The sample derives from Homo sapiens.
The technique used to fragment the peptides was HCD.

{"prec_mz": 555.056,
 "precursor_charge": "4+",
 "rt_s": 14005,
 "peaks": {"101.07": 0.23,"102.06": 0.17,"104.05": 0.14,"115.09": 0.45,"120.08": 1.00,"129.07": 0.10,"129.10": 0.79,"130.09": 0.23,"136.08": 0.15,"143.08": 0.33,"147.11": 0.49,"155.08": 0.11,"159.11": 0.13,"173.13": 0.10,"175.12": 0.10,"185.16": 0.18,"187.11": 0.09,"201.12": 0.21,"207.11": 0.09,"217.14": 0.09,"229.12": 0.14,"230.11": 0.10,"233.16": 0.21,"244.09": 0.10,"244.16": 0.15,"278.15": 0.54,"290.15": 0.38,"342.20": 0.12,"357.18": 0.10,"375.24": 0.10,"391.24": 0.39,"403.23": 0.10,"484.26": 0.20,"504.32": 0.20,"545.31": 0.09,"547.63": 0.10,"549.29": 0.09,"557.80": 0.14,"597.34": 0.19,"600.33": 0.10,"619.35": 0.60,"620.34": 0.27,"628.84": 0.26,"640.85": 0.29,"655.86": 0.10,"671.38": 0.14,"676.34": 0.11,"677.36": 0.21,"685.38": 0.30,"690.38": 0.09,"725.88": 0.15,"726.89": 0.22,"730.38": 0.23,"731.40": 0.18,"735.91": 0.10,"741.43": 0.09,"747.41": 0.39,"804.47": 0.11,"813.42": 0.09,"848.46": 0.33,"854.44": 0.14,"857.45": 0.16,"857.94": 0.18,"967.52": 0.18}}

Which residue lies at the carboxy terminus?
Lysine (K).

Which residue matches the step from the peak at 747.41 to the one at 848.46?
A residue mass of 101.05, that of threonine (T), matches the observed gap of 101.05.

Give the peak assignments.
147.11 → y1 +K
278.15 → y2 +M
391.24 → y3 +I
504.32 → y4 +I
619.35 → y5 +D
747.41 → y6 +Q
848.46 → y7 +T
143.08 → b2 +AA
290.15 → b3 +F
403.23 → b4 +I
600.33 → b11++
628.84 → b12++ +G
685.38 → b13++ +L
735.91 → b14++ +T
857.45 → b16++ +QD
129.10 → y1-H2O
130.09 → y1-NH3
730.38 → y6-NH3
726.89 → b14-H2O++
115.09 → a2
375.24 → a4
155.08 → internal PG
201.12 → internal DI-CO
229.12 → internal DI
230.11 → internal TQ
244.09 → internal EN
342.20 → internal DII
357.18 → internal QDI
101.07 → immonium Q
102.06 → immonium E
104.05 → immonium M
120.08 → immonium F
857.94 → b16++ 13C

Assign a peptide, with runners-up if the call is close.
1) AAFIKAEKENPGLTQDIIMK (99%)